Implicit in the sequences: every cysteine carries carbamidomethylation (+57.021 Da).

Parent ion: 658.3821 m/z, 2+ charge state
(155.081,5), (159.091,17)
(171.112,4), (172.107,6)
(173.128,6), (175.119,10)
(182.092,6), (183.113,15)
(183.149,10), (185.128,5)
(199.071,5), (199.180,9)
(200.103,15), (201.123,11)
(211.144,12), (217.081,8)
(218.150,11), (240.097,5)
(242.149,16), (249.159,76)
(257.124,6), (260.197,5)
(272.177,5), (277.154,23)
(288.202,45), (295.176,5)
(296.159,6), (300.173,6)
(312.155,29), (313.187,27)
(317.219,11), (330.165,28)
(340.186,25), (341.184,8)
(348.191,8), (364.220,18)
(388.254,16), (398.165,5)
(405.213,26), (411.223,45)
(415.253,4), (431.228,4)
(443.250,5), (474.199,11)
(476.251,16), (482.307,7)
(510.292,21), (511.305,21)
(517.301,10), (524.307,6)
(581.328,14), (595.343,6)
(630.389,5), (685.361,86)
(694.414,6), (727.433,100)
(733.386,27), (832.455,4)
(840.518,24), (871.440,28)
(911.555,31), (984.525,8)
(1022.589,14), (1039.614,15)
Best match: YLQALPLEAVAK, probability 0.99
Chemical formula: C62H102N14O17; Calculated monoisotopic mass: 1314.7547 Da; Bond coverage: 8 of 11; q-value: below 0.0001; Source protein: Glutamate--tRNA ligase 1 (gltX1, Q5LWB2); Taxon: Ruegeria pomeroyi; Neutral mass: 1314.750 Da
Explained peaks:
(155.081,5) "unknown", (159.091,17) "unknown"
(171.112,4) "unknown", (172.107,6) "unknown"
(173.128,6) "unknown", (175.119,10) "unknown"
(182.092,6) "unknown", (183.113,15) "unknown"
(183.149,10) "unknown", (185.128,5) "unknown"
(199.071,5) "unknown", (199.180,9) "unknown"
(200.103,15) "unknown", (201.123,11) "y2-NH3"
(211.144,12) "unknown", (217.081,8) "unknown"
(218.150,11) "y2", (240.097,5) "unknown"
(242.149,16) "int(AVA)", (249.159,76) "a2"
(257.124,6) "unknown", (260.197,5) "unknown"
(272.177,5) "unknown", (277.154,23) "b2"
(288.202,45) "unknown", (295.176,5) "unknown"
(296.159,6) "unknown", (300.173,6) "unknown"
(312.155,29) "unknown", (313.187,27) "int(LQA)"
(317.219,11) "y3", (330.165,28) "unknown"
(340.186,25) "int(PLE)", (341.184,8) "unknown"
(348.191,8) "unknown", (364.220,18) "y7 2+"
(388.254,16) "y4", (398.165,5) "unknown"
(405.213,26) "b3", (411.223,45) "int(PLEA)"
(415.253,4) "unknown", (431.228,4) "unknown"
(443.250,5) "unknown", (474.199,11) "unknown"
(476.251,16) "b4", (482.307,7) "unknown"
(510.292,21) "int(PLEAV)", (511.305,21) "y10-H2O 2+"
(517.301,10) "y5", (524.307,6) "unknown"
(581.328,14) "int(PLEAVA)", (595.343,6) "unknown"
(630.389,5) "unknown", (685.361,86) "unknown"
(694.414,6) "unknown", (727.433,100) "y7"
(733.386,27) "unknown", (832.455,4) "unknown"
(840.518,24) "y8", (871.440,28) "unknown"
(911.555,31) "y9", (984.525,8) "unknown"
(1022.589,14) "y10-NH3", (1039.614,15) "y10"
Probable co-eluting peptide: LSELWPNADLR (2+, m/z 657.35): y1 175.119, y2 288.202, b3 330.165, b4 443.250, y6 685.361, y7 871.440, y8 984.525

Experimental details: Species in the dataset: Alteromonas macleodii and Ruegeria pomeroyi DSS-3. Experimental condition: strain: DSS-3; material: cells; medium: acetate. The proteins were cleaved with trypsin. Run on Orbitrap Fusion.